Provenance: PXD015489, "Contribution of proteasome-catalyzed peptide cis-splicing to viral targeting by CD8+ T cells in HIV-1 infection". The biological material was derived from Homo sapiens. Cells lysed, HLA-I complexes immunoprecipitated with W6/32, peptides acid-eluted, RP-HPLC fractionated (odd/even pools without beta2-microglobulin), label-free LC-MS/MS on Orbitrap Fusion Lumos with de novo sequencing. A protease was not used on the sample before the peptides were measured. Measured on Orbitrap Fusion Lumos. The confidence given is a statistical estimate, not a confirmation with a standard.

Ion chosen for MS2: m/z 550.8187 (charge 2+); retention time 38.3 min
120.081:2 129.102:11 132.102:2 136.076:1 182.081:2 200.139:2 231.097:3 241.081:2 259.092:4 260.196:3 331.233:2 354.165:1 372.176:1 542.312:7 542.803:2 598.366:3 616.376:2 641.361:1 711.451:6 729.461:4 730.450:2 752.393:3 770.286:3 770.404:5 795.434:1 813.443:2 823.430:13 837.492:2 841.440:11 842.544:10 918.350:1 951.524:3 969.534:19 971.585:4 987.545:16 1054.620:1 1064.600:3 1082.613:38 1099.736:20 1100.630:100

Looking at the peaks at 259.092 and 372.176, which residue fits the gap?
The residue mass of leucine or isoleucine (L/I) is 113.084, which matches the gap of 113.084.

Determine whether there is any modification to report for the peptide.
No, nothing to report.

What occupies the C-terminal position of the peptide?
It is leucine or isoleucine (L/I).

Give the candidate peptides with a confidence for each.
EELLREAKI
P(correct): 99%

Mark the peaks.
parent: 1100.630
b8: 969.534
b7-H2O: 823.430
b7: 841.440
y7: 842.544
y6-H2O: 711.451
b6: 770.404
b2: 259.092
y8: 971.585
y6: 729.461
a2: 231.097
b6-H2O: 752.393
y5-H2O: 598.366
b8-H2O: 951.524
y2: 260.196
y5: 616.376
y3: 331.233
y1: 132.102
b2-H2O: 241.081
a7: 813.443
b3: 372.176
b3-H2O: 354.165
b5: 641.361

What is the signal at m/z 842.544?
mz=842.544; ion=y7; description=the last 7 residues (LLREAKI), charge 1+